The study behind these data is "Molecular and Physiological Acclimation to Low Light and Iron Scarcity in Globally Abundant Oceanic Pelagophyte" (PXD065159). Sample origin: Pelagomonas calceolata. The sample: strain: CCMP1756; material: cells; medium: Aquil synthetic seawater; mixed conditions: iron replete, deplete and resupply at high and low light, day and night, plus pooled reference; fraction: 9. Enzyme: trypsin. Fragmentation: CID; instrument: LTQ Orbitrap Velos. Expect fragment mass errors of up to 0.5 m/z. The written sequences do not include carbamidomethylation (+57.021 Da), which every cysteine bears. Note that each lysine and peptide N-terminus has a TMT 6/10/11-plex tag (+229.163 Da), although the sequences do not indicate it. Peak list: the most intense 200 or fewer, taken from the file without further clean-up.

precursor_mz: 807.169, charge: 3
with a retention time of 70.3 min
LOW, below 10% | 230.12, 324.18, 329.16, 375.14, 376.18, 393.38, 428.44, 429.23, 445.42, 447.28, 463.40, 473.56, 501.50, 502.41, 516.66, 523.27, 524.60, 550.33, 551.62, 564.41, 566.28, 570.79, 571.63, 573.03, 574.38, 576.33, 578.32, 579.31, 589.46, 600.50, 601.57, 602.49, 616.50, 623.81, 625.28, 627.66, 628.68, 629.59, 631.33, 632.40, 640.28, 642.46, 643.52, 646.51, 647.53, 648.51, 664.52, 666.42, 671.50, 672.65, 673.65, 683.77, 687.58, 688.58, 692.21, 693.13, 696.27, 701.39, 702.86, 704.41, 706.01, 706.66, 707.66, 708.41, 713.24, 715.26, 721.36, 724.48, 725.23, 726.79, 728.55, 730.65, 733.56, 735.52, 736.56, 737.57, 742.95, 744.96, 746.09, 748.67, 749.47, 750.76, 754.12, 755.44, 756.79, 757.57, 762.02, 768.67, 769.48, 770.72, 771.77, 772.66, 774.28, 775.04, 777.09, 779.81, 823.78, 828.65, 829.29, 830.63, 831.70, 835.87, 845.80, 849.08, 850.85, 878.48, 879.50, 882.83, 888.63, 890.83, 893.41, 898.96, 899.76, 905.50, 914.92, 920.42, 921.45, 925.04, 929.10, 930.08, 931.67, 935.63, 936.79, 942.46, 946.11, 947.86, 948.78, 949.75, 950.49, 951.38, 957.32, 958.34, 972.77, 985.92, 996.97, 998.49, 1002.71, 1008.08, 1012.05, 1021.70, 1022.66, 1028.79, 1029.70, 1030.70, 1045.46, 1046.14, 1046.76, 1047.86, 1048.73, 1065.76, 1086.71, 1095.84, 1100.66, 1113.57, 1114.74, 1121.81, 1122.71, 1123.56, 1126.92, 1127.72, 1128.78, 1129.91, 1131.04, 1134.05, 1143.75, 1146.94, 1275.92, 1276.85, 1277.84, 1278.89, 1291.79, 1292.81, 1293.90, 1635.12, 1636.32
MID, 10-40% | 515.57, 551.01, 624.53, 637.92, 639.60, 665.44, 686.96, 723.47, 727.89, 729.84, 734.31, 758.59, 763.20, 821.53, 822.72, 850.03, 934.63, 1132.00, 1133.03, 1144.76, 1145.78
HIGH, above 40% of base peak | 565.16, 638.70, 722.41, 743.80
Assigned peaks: 578.32 (y(3) +KSD), 665.44 (y(4) +S), 722.41 (y(5) +G), 821.53 (y(6) +V), 934.63 (y(7) +L), 1144.76 (y(9) +PL), 1291.79 (y(10) +F), 769.48 (y(12)++ +FV), 428.44 (b(2) +VV), 393.38 (b(3)++ +K), 1128.78 (b(6) +PFV), 565.16 (b(6)++), 1275.92 (b(7) +F), 638.70 (b(7)++), 743.80 (b(9)++ +PL), 850.03 (b(11)++ +LV), 878.48 (b(12)++ +G), 1143.75 (b(15)++ +SKS), 763.20 (b(15)+++), 515.57 (b(5)++ or y(8)-H2O++), 686.96 (b(8)++ or y(11)-H2O++), 579.31 (y(3) M+1), 666.42 (y(4) M+1), 723.47 (y(5) M+1), 822.72 (y(6) M+1), 935.63 (y(7) M+1), 1129.91 (b(6) M+1), 1145.78 (y(9) M+1), 1276.85 (b(7) M+1), 1292.81 (y(10) M+1)
Interpretation: VVKPFVFPLLVGSKSD
Confidence: firm
Modifications: only the fixed ones
Monoisotopic mass: 2418.4859 Da
Backbone bonds with an ion: 11 of 15
Order not shown by the fragments: V1-V2, F5-V6, P8-L9, K14-S15